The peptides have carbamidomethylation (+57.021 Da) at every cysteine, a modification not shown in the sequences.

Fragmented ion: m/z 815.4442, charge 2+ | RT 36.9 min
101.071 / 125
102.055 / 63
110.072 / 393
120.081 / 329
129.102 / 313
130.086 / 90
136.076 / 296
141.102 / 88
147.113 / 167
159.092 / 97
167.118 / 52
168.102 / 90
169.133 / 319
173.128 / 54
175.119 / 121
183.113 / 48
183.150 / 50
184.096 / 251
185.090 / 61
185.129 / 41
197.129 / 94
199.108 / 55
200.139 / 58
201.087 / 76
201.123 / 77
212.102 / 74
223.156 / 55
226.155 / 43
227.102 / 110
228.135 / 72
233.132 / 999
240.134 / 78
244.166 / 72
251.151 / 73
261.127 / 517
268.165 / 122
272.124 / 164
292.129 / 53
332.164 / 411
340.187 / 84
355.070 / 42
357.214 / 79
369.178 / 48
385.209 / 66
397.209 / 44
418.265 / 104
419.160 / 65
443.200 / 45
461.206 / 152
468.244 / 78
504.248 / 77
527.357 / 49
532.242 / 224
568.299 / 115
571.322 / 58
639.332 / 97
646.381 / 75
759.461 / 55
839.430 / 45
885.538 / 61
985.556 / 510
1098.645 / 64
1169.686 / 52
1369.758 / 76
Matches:
* M(+15.99)IAEAIPELK(+100.02)ASIK (confidence 0.99)
Formula: C72H124N16O24S; Theoretical neutral mass: 1628.8695 Da; Matched intensity: 62%; Backbone bonds with an ion: 9 of 13; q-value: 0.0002; Organism: Mus musculus; Measured neutral mass: 1628.874 Da
Fragment matches:
a2: 233.13
b2: 261.13
y8: 985.56
b3: 332.16
y1-H2O: 129.10
b5: 532.24
y1: 147.11
internal AEA: 272.12
b4: 461.21
b3-CH4SO: 268.17
internal PELK(+100.02): 568.30
internal PE: 227.10
y4: 418.27
internal PELK(+100.02)A: 639.33
b2-CH4SO: 197.13
y1-NH3: 130.09
internal IPE: 340.19
b5-CH4SO: 468.24
internal SI: 201.12
a5: 504.25
internal AE: 201.09
y12: 1369.76
y5: 646.38
internal IAEA: 385.21
y9: 1098.65
imm E: 102.06
y6: 759.46
internal PE-CO: 199.11
internal SI-CO: 173.13
y10: 1169.69
internal SI-H2O: 183.11
b4-H2O: 443.20
b4-CH4SO: 397.21
internal IA: 185.13

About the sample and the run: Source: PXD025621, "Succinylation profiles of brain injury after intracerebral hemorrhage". In terms of species, the sample is from Mus musculus. Recorded for this sample: strain: C57BL/6; material: brain tissue; treatment: sham (saline injection); time: 3 days after surgery; extract: succinyllysine-enriched peptides. The protein sample was treated with trypsin for digestion. Acquisition details: instrument Q Exactive HF, fragmentation HCD.